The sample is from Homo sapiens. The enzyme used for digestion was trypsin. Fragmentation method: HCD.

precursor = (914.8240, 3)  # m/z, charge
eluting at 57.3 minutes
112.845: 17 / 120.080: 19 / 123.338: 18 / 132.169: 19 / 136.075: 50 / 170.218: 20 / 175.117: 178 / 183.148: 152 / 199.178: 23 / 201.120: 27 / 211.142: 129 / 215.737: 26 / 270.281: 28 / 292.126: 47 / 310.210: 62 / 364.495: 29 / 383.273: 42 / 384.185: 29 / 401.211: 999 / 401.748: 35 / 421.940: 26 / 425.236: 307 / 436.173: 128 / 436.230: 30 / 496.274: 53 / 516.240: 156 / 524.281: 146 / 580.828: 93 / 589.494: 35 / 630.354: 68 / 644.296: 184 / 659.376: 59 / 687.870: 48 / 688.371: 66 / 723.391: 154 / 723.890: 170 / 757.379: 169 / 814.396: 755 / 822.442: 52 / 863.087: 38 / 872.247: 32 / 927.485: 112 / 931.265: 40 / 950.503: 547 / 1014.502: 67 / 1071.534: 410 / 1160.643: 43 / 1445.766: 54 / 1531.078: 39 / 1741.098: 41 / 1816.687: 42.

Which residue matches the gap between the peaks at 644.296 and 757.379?
A difference of 113.083 is observed; it matches leucine or isoleucine (L/I), residue mass 113.084.

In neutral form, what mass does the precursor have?
The calculation (m/z − 1.00728) × 3 returns 2741.450 Da.

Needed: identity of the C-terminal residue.
Arginine, R.

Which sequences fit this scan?
1. RIIFEYQPLVDAILGSLGIQDPER (0.99)

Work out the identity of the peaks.
120.080 Imm-F, 136.075 Imm-Y, 175.117 y1, 183.148 int(PL-28), 201.120 int(SL), 211.142 int(PL), 292.126 int(YQ), 310.210 int(PLV), 383.273 b3, 384.185 y3-17, 401.211 y3, 425.236 int(PLVD), 496.274 int(PLVDA), 516.240 y4, 524.281 b8(2+), 580.828 b9(2+), 630.354 b10(2+), 644.296 y5, 659.376 b5, 687.870 b11(2+), 688.371 b11(2+) iso1, 723.391 b12(2+), 723.890 b12(2+) iso1, 757.379 y6, 814.396 y7, 822.442 b6, 927.485 y8, 950.503 b7, 1014.502 y9, 1071.534 y10, 1160.643 b9, 1445.766 b12

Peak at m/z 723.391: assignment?
The ion at m/z 723.391 is b12(2+), corresponding to the first 12 residues (RIIFEYQPLVDA), charge 2+.

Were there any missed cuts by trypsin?
1 missed, following R1.

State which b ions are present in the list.
b3, b5, b6, b7, b8, b9, b10, b11 and b12.